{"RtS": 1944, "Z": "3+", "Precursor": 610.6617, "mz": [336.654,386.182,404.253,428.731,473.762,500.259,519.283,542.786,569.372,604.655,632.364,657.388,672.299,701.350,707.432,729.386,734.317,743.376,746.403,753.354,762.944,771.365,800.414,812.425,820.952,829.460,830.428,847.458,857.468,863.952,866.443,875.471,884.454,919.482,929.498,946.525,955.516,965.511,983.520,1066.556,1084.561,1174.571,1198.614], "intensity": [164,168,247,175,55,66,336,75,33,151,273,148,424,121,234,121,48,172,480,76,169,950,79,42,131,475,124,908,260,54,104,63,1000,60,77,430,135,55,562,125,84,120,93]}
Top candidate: DGDEVRVIVTNIDKEK
Probability: 99%
Modifications: none
Chemical formula: C77H132N22O29
Precursor mass error: +5.6 ppm
Matched intensity: 85%
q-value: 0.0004
Neutral mass: 1828.963 Da
Residues whose order the peaks leave open: D1-G2, D3-E4, V5-R6, K14-K16
Assignments:
  336.654 b6++
  386.182 b7++
  404.253 y3
  473.762 y8++
  519.283 y4
  542.786 b10++
  604.655 parent-H2O+++
  632.364 y5
  672.299 b6
  707.432 y12++
  729.386 y6-NH3
  743.376 a7
  746.403 y6
  753.354 b7-H2O
  762.944 y13-H2O++
  771.365 b7
  820.952 y14-NH3++
  829.460 y14++
  830.428 y7-NH3
  847.458 y7
  866.443 b8-H2O
  884.454 b8
  929.498 y8-NH3
  946.525 y8
  965.511 b9-H2O
  983.520 b9
  1066.556 b10-H2O
  1084.561 b10
  1198.614 b11

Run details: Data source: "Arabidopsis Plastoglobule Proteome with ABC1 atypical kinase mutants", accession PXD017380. Species: Arabidopsis thaliana. Conditions of this sample: strain: Col-0; time: 2.5 weeks growth; medium: soil, 16 hour photoperiod. Digest: trypsin. The mass spectrometer was Q Exactive.